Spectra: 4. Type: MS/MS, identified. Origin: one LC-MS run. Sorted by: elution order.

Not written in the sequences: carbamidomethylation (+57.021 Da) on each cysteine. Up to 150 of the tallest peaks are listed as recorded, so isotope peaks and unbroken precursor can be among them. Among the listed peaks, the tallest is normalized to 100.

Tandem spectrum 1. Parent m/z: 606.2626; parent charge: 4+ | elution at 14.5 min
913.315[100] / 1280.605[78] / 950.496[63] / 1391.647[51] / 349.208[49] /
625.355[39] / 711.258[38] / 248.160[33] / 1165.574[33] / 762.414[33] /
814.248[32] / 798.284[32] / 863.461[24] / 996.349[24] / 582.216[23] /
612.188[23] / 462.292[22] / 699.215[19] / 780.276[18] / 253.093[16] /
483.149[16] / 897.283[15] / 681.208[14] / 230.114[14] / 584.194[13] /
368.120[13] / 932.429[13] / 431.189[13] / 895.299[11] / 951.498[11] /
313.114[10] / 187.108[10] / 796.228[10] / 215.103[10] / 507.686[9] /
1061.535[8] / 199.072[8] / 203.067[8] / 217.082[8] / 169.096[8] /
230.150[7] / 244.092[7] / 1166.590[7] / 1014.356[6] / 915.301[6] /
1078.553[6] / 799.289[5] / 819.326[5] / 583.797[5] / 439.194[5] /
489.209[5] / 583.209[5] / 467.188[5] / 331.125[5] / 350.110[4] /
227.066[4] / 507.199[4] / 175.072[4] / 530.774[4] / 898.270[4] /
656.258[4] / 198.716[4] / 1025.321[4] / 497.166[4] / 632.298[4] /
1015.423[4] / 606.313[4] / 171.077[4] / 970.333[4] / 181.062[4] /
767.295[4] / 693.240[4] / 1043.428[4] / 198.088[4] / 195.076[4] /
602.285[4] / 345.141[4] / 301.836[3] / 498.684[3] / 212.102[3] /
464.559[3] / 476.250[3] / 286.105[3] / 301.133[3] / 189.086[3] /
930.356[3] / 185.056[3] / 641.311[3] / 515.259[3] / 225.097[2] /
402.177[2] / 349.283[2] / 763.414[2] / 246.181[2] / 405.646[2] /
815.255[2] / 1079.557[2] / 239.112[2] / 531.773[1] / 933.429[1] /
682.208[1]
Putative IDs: {"VDDHDESDTQDSQSTHYITTK": 0.99}
Monoisotopic mass: 2421.0204 Da
Mass error: +0.4 ppm
Protein match: Uncharacterized protein (SMACR_07967, A0A8S8ZUM4)
Protein positions: 13-33
Order not fixed by the main ion series: V1-D2, D3-H4, T20-K21
Interpreted peaks: 171.077 [internal ST-H2O], 175.072 [internal SD-CO], 185.056 [internal SD-H2O], 187.108 [a2], 189.086 [internal ST], 199.072 [internal ES-H2O], 203.067 [internal SD], 212.102 [internal TQ-H2O], 215.103 [b2], 217.082 [internal ES], 225.097 [internal DH-CO], 230.114 [internal TQ], 230.150 [y2-H2O], 239.112 [internal TH], 244.092 [internal QD], 248.160 [y2], 253.093 [internal DH], 313.114 [internal QDS-H2O], 331.125 [internal QDS], 345.141 [internal DTQ], 349.208 [y3], 368.120 [internal DDH], 402.177 [internal THY], 439.194 [a4], 462.292 [y4], 467.188 [b4], 483.149 [internal DDHD], 489.209 [internal STHY], 498.684 [b9-H2O++], 507.686 [b9++], 515.259 [internal THYI], 530.774 [y9-H2O++], 582.216 [b5], 625.355 [y5], 632.298 [y11-NH3++], 693.240 [b6-H2O], 711.258 [b6], 762.414 [y6], 763.414 [y6 isotope], 798.284 [b7], 799.289 [b7 isotope], 863.461 [y7], 895.299 [b8-H2O], 913.315 [b8], 950.496 [y8], 951.498 [y8 isotope], 996.349 [b9-H2O], 1014.356 [b9], 1061.535 [y9-NH3], 1078.553 [y9], 1079.557 [y9 isotope], 1165.574 [y10], 1280.605 [y11], 1391.647 [y12-NH3]

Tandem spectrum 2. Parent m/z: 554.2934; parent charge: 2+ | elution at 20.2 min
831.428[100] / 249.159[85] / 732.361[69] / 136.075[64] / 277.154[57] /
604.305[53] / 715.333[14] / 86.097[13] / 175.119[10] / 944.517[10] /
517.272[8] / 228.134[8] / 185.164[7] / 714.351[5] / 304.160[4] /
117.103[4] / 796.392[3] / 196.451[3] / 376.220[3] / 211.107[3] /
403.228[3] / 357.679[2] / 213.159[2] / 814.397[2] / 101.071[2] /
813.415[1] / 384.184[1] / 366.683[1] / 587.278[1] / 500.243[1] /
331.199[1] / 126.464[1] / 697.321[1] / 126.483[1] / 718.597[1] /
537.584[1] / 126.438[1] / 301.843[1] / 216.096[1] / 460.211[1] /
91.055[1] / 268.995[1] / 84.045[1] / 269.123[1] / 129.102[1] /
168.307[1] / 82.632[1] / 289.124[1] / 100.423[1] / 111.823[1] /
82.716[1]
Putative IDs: {"YLVQSNVER": 0.99}
Monoisotopic mass: 1106.5720 Da
Mass error: +0.2 ppm
Protein match: Carbohydrate kinase PfkB domain-containing protein (SMACR_00402, A0A8S8ZP86)
Protein positions: 332-340
Order not fixed by the main ion series: none
Interpreted peaks: 84.045 [immonium E-H2O], 86.097 [immonium L/I], 101.071 [immonium Q], 136.075 [immonium Y], 175.119 [y1], 185.164 [internal LV-CO], 213.159 [internal LV], 216.096 [internal QS], 228.134 [internal VQ], 249.159 [a2], 277.154 [b2], 304.160 [y2], 357.679 [y6-H2O++], 366.683 [y6++], 376.220 [b3], 403.228 [y3], 500.243 [y4-NH3], 517.272 [y4], 587.278 [y5-NH3], 604.305 [y5], 714.351 [y6-H2O], 715.333 [y6-NH3], 732.361 [y6], 813.415 [y7-H2O], 814.397 [y7-NH3], 831.428 [y7], 944.517 [y8]

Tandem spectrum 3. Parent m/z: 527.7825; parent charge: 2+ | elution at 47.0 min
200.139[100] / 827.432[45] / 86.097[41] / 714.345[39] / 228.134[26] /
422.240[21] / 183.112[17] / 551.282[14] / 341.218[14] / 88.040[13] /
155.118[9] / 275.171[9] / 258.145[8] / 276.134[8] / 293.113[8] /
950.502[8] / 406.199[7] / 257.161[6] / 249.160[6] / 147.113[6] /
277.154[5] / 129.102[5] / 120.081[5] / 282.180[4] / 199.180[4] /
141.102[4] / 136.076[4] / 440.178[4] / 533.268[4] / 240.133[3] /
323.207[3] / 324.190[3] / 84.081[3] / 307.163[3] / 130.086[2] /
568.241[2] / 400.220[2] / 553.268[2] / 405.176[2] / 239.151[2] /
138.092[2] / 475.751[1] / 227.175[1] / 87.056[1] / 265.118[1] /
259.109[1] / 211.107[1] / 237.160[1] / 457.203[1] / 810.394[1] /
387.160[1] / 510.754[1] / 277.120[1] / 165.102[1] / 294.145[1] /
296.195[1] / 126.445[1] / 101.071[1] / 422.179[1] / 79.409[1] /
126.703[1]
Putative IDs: {"NLLYEFQK": 0.99}
Monoisotopic mass: 1053.5495 Da
Mass error: +0.9 ppm
Protein match: Hemerythrin-like domain-containing protein (SMACR_07679, A0A8S8ZVJ3)
Protein positions: 125-132
Order not fixed by the main ion series: N1-L2
Interpreted peaks: 84.081 [immonium K-NH3], 86.097 [immonium L/I], 87.056 [a1], 101.071 [immonium Q], 120.081 [immonium F], 129.102 [y1-H2O], 130.086 [y1-NH3], 136.076 [immonium Y], 147.113 [y1], 199.180 [internal LL-CO], 200.139 [a2], 211.107 [b2-NH3], 227.175 [internal LL], 228.134 [b2], 249.160 [internal LY-CO], 257.161 [y2-H2O], 258.145 [y2-NH3], 259.109 [internal EF-H2O], 265.118 [internal YE-CO], 275.171 [y2], 276.134 [internal FQ], 277.120 [internal EF], 277.154 [internal LY], 293.113 [internal YE], 323.207 [b3-H2O], 324.190 [b3-NH3], 341.218 [b3], 405.176 [internal EFQ], 406.199 [internal LYE], 422.240 [y3], 440.178 [internal YEF], 533.268 [y4-H2O], 551.282 [y4], 553.268 [internal LYEF], 568.241 [internal YEFQ], 714.345 [y5], 827.432 [y6]

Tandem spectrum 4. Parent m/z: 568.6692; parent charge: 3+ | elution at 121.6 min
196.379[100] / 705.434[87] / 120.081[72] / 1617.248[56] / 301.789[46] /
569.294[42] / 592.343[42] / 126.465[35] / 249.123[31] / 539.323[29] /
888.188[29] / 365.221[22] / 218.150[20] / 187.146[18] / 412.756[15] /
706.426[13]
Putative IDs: {"LTGVVSLTDILNLFAK": 0.90}
Monoisotopic mass: 1702.9869 Da
Mass error: -0.7 ppm
Protein match: Protein SDS23 (SMACR_03525, A0A8S9A3Z6)
Protein positions: 486-501
Order not fixed by the main ion series: L1-I10, N12-L13, A15-K16
Interpreted peaks: 120.081 [immonium F], 187.146 [a2], 218.150 [y2], 365.221 [y3], 539.323 [b6-H2O], 592.343 [y5], 705.434 [y6]

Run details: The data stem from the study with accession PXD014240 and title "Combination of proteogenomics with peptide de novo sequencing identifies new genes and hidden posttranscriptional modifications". Origin (species): Sordaria macrospora. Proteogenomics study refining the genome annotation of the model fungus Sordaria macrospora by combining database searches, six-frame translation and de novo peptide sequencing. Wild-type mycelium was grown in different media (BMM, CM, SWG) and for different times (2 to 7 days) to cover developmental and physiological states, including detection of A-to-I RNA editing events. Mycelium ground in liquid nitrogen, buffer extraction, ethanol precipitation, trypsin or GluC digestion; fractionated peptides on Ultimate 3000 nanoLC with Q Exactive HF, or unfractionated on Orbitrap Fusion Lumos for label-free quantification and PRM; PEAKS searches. The sample: strain: R19027 (wild type); genotype: wild type; genome: PRJNA391581; material: mycelium; time: 7 days; medium: BMM liquid medium; method: trypsin digestion, pH 8. Proteins were digested with trypsin.